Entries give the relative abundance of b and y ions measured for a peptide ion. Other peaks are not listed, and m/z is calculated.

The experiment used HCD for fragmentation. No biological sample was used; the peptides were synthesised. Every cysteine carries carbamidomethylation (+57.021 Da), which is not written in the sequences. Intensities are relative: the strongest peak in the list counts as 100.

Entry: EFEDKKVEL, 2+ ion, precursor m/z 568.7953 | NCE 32
132.102 54 y1
261.145 17 y2
277.118 57 b2
360.213 6 y3
366.219 19 y6++
406.161 6 b3
430.740 24 y7++
438.727 17 b7++
488.308 48 y4
503.248 100 b8++
504.274 98 y8++
616.403 59 y5
649.283 9 b5
731.430 65 y6
777.378 24 b6
860.472 94 y7
876.446 50 b7
1005.489 22 b8
1007.541 9 y8

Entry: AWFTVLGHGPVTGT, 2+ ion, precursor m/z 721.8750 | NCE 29
120.066 7 y1
177.087 9 y2
258.124 100 b2
278.135 14 y3
405.192 12 b3
469.259 1 y10++
474.256 7 y5
485.251 1 b9++
506.240 11 b4
531.277 14 y6
533.777 2 b10++
583.311 1 b11++
605.308 5 b5
633.835 2 b12++
662.346 5 b13++
668.336 10 y7
718.392 2 b6
725.358 26 y8
838.442 27 y9
912.473 5 b8
937.510 14 y10
969.494 6 b9
1038.558 22 y11
1066.547 3 b10
1165.615 19 b11
1185.626 25 y12
1266.663 2 b12

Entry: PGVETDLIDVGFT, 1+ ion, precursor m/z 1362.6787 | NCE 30
155.081 17 b2
254.150 20 b3
383.193 55 b4
484.240 17 b5
599.267 91 b6
712.351 66 b7
825.435 40 b8
940.462 100 b9
1039.531 12 b10

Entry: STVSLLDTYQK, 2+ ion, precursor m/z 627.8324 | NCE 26
147.113 7 y1
189.087 25 b2
275.171 6 y2
288.155 6 b3
375.187 12 b4
438.235 5 y3
440.742 4 y7++
484.258 2 y8++
488.271 5 b5
533.793 9 y9++
539.282 13 y4
601.356 2 b6
654.309 40 y5
767.393 69 y6
880.477 34 y7
967.509 100 y8
1066.578 34 y9

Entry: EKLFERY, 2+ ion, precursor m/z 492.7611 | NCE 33
182.081 13 y1
258.145 4 b2
338.182 9 y2
371.229 9 b3
402.224 4 b6++
428.240 9 y6++
467.225 22 y3
614.293 75 y4
727.377 100 y5
803.441 2 b6
855.472 2 y6